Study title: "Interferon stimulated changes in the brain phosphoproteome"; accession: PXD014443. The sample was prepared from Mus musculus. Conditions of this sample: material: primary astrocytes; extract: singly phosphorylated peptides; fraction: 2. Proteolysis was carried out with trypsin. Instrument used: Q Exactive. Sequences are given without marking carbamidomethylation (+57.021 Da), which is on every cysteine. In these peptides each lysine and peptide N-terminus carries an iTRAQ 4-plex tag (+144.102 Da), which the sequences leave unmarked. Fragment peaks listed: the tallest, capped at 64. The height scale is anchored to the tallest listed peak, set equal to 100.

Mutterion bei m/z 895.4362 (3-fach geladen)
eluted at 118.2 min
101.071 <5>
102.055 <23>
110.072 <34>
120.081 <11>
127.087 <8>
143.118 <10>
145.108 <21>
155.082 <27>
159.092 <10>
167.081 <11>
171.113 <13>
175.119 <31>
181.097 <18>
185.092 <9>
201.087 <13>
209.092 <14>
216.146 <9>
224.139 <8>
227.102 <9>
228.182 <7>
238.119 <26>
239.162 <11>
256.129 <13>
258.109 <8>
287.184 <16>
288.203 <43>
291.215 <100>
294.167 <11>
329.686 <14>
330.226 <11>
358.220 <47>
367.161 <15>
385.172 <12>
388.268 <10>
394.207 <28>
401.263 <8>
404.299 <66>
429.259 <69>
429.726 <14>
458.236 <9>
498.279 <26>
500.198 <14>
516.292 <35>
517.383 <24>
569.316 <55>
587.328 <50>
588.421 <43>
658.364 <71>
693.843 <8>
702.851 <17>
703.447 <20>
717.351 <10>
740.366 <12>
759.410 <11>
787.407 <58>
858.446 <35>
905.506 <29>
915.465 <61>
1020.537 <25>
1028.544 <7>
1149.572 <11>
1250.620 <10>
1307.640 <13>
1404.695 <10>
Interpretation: AAAASAAEAGIAT(+79.97)PGTEDSDDALLK (99%)
Calculated monoisotopic mass: 2683.2833 Da; Mass error: +1.3 ppm; Explained intensity: 77%; Bond coverage: 22 of 24; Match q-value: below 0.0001; Species: Mus musculus; Measured neutral mass: 2683.287 Da; Residues the ladder does not order: A12-T13, S19-D20
Peak assignments:
102.055 Imm-E
127.087 int(PG-28)
143.118 int(GI-28)
145.108 cleaved tag
155.082 int(PG)
171.113 int(GI)
201.087 int(AE)
216.146 b1
238.119 int(PGT-18)
256.129 int(PGT)
258.109 int(EAG)
287.184 b2
291.215 y1
330.226 a3
358.220 b3
385.172 int(PGTE)
401.263 a4
404.299 y2
429.259 b4
498.279 b5-18
500.198 int(PGTED)
516.292 b5
517.383 y3
569.316 b6-18
587.328 b6
588.421 y4
658.364 b7
693.843 y12-18^2
702.851 y12^2
703.447 y5
759.410 a8
787.407 b8
858.446 b9
905.506 y7
915.465 b10
1020.537 y8
1028.544 b11
1149.572 y9
1250.620 y10
1307.640 y11
1404.695 y12